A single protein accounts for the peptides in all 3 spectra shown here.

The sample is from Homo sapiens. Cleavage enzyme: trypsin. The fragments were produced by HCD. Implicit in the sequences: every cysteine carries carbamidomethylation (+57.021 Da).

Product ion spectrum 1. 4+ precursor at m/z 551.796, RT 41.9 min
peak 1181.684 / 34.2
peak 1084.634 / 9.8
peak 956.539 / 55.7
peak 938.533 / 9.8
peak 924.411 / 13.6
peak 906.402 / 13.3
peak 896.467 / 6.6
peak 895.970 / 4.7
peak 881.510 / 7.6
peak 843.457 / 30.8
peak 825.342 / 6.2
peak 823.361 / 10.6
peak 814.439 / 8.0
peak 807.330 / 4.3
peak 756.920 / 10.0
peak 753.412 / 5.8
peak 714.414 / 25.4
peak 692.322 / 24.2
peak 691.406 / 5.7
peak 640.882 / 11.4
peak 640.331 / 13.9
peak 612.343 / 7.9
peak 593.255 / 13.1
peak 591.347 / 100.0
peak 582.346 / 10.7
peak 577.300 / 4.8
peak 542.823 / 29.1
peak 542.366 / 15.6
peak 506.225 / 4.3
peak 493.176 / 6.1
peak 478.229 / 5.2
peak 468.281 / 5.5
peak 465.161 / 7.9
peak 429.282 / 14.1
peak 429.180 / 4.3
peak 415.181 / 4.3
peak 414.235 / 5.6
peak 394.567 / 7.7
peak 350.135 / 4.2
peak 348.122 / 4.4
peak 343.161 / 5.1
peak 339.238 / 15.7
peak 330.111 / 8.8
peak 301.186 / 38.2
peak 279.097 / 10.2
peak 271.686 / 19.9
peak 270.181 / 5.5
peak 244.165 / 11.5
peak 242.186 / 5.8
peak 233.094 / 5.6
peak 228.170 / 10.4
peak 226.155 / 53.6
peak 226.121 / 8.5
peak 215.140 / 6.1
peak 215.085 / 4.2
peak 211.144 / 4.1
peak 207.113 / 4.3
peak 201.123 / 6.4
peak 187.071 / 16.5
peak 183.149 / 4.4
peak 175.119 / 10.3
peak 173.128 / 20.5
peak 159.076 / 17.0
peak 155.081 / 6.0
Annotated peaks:
244.165: y2 +PK
301.186: y3 +G
429.282: y4 +K
542.366: y5 +L
271.686: y5 2+
714.414: y7 +GD
843.457: y8 +E
956.539: y9 +L
1084.634: y10 +K
542.823: y10 2+
1181.684: y11 +P
591.347: y11 2+
394.567: y11 3+
640.882: y12 2+ +V
691.406: y13 2+ +T
756.920: y14 2+ +M
814.439: y15 2+ +D
895.970: y16 2+ +Y
228.170: b2 +VK
414.235: b4 +GE
577.300: b5 +Y
692.322: b6 +D
823.361: b7 +M
924.411: b8 +T
226.155: y2-H2O
938.533: y9-H2O
582.346: y11-H2O 2+
211.144: b2-NH3
906.402: b8-H2O
155.081: int. GP
159.076: int. GE-CO
173.128: int. TV-CO
187.071: int. GE
201.123: int. TV
215.085: int. MT-H2O
233.094: int. MT
242.186: int. KL
279.097: int. YD
330.111: int. DMT-H2O
339.238: int. PKL
348.122: int. DMT
350.135: int. GEY
415.181: int. LEGD
465.161: int. GEYD
468.281: int. PKLE
478.229: int. KGEY
640.331: int. PKLEGD
896.467: y16 2+ iso1
ID: VKGEYDMTVPKLEGDLKGPK 99%

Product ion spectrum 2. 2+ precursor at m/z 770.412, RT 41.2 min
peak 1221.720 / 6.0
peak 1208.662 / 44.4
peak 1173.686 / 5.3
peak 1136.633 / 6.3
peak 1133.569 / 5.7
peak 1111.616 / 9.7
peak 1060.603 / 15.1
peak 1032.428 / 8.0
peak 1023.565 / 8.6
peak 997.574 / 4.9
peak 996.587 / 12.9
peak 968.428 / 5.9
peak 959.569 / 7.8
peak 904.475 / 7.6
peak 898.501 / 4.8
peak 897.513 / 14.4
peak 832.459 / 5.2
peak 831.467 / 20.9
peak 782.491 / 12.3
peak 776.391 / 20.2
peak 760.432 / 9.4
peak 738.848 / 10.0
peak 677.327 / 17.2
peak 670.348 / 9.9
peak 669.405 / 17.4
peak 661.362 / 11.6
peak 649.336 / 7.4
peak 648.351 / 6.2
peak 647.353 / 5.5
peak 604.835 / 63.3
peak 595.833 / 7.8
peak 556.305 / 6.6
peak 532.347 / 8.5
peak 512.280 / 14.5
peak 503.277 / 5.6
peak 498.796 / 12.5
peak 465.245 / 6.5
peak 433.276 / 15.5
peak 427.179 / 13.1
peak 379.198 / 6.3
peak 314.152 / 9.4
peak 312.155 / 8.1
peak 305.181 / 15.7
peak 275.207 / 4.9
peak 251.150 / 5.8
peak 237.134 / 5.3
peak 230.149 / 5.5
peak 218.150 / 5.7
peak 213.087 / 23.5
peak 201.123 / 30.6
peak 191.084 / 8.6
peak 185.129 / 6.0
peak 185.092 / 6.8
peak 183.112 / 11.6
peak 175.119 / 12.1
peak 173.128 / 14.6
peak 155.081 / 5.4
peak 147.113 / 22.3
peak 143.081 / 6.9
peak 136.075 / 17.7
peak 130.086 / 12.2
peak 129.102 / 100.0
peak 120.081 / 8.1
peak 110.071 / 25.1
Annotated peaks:
147.113: y1 +K
305.181: y3 +GT
433.276: y4 +K
532.347: y5 +V
669.405: y6 +H
782.491: y7 +L
897.513: y8 +D
996.587: y9 +V
498.796: y9 2+
1111.616: y10 +D
556.305: y10 2+
1208.662: y11 +P
604.835: y11 2+
670.348: y12 2+ +M
201.123: b2 +IS
129.102: y1-H2O
130.086: y1-NH3
230.149: y2-H2O
595.833: y11-H2O 2+
183.112: b2-H2O
314.152: b3-H2O
173.128: a2
185.092: int. PD-CO
213.087: int. PD
237.134: int. HV
251.150: int. LH
312.155: int. PDV
427.179: int. PDVD
465.245: int. VDLH
677.327: int. PDVDLH
110.071: immonium H
ID: ISMPDVDLHVKGTK 99%

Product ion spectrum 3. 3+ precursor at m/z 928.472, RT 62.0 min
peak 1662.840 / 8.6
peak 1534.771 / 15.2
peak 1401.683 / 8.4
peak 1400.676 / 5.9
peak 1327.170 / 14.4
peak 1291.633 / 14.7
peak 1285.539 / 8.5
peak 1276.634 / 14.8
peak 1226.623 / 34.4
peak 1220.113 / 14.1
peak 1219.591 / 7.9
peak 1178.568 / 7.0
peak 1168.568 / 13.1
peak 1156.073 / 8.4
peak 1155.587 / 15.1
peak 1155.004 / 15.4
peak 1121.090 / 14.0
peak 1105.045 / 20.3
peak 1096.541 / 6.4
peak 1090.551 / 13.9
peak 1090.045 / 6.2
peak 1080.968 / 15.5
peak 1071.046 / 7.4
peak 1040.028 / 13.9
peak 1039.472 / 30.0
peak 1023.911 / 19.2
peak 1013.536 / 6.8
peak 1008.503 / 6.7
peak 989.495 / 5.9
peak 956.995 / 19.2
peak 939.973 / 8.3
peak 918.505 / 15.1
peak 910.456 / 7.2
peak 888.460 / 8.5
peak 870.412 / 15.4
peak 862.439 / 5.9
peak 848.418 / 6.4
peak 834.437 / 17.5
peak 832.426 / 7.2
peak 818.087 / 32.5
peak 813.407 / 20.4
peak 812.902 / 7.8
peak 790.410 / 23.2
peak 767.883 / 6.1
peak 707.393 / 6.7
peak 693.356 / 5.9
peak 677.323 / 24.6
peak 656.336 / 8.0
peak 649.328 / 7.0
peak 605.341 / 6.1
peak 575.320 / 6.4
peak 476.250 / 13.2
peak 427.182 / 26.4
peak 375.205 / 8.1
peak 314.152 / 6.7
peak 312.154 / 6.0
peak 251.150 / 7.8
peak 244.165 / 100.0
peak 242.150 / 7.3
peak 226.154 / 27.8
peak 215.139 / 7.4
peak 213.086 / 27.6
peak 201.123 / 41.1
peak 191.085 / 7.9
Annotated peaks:
244.165: y2 +PK
375.205: y3 +M
476.250: y4 +T
575.320: y5 +V
1039.472: y9
1534.771: y14
767.883: y14 2+
1662.840: y15 +K
888.460: y16 2+ +L
956.995: y17 2+ +H
1013.536: y18 2+ +L
1071.046: y19 2+ +D
1226.623: y22 2+ +PDV
818.087: y22 3+
201.123: b2 +IS
1105.045: b20 2+
226.154: y2-H2O
314.152: b3-H2O
693.356: b13-H2O 2+
1096.541: b20-NH3 2+
312.154: int. PDV
427.182: int. PDVD
677.323: int. PDVDLH
ID: ISMPDVDLHLKGPNVKGEYDVTMPK 99%

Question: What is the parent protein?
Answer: Neuroblast differentiation-associated protein AHNAK (AHNAK, Q09666).